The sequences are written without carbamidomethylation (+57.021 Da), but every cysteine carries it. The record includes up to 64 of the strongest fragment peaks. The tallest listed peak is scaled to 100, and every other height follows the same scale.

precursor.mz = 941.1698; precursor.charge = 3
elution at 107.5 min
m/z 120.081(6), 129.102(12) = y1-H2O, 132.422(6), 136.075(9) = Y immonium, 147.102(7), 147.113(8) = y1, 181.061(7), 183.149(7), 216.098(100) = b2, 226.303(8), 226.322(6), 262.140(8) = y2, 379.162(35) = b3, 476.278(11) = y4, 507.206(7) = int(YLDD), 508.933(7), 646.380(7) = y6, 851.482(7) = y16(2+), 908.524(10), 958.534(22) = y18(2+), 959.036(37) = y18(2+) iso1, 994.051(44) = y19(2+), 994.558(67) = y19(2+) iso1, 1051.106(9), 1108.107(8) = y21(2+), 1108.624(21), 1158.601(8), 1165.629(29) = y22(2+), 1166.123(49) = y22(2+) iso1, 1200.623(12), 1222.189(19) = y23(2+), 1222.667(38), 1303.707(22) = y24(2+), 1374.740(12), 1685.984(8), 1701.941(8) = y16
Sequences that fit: {"SQYLDDIATLTGGTVIREELGLTLDK": "90%"}
Chemical formula: C123H205N31O44 | Calculated mass: 2820.4757 Da | Mass error: +4.2 ppm | Cleavages seen: 11 of 25 | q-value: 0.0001 | Protein match: RuBisCO large subunit-binding protein subunit beta, chloroplastic (LOC101253117, A0A3Q7ECG0) | Species: Solanum lycopersicum | Order not fixed by the main ion series: S1-Q2, D6-I7, T9-L10, T11-L20, G21-L22, T23-L24

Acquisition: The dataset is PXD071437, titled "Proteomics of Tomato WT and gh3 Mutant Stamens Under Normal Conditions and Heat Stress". The analysed material came from Solanum lycopersicum. The sample: strain: Micro-Tom; material: stamens from 10 mm floral buds. For digestion, trypsin was used. Spectra from Q Exactive.